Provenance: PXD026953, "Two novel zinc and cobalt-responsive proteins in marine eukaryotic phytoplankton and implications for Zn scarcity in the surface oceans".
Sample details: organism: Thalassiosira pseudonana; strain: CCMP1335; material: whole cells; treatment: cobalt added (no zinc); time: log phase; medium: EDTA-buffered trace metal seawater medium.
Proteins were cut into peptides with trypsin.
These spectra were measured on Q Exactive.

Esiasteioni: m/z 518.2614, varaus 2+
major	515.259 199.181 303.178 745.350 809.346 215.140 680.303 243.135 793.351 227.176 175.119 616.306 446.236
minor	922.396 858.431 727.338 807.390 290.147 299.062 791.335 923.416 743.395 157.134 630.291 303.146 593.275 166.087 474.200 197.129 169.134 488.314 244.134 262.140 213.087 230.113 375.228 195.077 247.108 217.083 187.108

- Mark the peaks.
  y1 175.119 | y2 290.147 | y4 446.236 | y5 593.275 | y6 680.303 | y7 809.346 | b2 227.176 | y6-64 616.306 | y7-64 745.350 | y7-18 791.335 | y8-64 858.431 | a2 199.181

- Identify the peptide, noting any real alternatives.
  LLESM(+15.99)GVDR
Confidence: secure, 99%

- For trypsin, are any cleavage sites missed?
  None were missed.

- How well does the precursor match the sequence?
  The calculated value is m/z 518.2606, and the resulting error is +1.5 ppm.